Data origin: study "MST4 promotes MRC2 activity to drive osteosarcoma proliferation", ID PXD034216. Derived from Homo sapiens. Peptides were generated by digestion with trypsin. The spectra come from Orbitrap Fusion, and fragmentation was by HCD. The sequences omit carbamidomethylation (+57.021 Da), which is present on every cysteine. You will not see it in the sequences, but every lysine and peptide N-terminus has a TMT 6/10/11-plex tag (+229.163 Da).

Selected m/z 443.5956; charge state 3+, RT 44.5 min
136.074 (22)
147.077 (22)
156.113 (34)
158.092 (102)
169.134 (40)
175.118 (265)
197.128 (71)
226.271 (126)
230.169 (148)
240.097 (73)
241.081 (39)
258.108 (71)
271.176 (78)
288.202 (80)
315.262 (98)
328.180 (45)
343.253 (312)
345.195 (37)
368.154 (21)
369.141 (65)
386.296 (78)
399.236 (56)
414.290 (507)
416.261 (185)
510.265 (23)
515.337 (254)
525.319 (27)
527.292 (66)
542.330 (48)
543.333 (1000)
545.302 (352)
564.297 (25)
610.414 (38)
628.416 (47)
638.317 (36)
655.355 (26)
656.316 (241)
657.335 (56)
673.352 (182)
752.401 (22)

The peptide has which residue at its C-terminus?
The residue is arginine (R).

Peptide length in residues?
9 amino acid residues.

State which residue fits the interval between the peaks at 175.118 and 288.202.
Difference 113.084, in line with leucine or isoleucine (L/I) (residue mass 113.084).

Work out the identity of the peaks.
158.092: y1-NH3
175.118: y1
230.169: whole tag
240.097: internal QE-H2O
258.108: internal QE
271.176: y2-NH3
288.202: y2
315.262: a1
328.180: y5-H2O²⁺
343.253: b1
386.296: a2
399.236: y3-NH3
414.290: b2
416.261: y3
515.337: a3
525.319: b3-H2O
527.292: y4-H2O
543.333: b3
545.302: y4
655.355: y5-H2O

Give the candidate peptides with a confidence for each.
LAELQEQLR
How sure: high
Could also be: none

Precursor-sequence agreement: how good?
Taking 443.5960 as the calculated m/z, the error equals -1.0 ppm.

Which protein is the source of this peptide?
Bromodomain-containing protein 2 (BRD2, P25440), residues 520 to 528.

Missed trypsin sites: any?
Count: 0.